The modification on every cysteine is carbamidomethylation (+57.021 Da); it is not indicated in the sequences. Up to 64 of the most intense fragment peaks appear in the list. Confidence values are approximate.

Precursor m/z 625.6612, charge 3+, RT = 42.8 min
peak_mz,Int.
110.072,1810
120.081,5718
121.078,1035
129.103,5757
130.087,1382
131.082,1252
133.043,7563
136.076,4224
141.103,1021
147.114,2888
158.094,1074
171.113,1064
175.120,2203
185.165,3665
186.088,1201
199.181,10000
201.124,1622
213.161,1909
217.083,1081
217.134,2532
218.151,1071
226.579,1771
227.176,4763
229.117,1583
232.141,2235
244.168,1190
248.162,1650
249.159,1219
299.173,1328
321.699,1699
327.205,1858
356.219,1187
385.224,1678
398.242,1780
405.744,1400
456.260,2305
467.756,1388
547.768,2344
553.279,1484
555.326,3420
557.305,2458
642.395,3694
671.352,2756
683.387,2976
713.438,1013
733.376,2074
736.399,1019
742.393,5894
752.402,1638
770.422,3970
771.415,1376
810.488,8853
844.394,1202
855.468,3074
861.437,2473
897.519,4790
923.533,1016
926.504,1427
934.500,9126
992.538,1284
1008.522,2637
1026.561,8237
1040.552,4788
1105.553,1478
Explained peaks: 120.08 [Imm-F] | 129.10 [y1-H2O+] | 130.09 [y1-NH3+] | 147.11 [y1+] | 201.12 [y2-NH3+] | 218.15 [y2+] | 299.17 [internal-AVQ] | 385.22 [b3+] | 456.26 [b4+] | 553.28 [y10++] | 555.33 [b5+] | 683.39 [b6+] | 733.38 [y7+] | 752.40 [b7-H2O+] | 770.42 [b7+] | 861.44 [y8+] | 1105.55 [y10+]
Leading candidate: RLN[Deamidated]AVQSPFQDAESIAK (0.90)
Precursor mass error: +4.5 ppm
Share of listed intensity explained: 25%
Precursor neutral mass: 1873.962 Da

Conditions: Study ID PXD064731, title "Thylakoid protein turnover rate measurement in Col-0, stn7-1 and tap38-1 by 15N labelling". Species: Arabidopsis thaliana. Recorded for this sample: strain: Col-0; genotype: wild type; treatment: 15N metabolic labelling. The digest was prepared with trypsin. Instrument used: Orbitrap Exploris 240. Fragmentation used: HCD.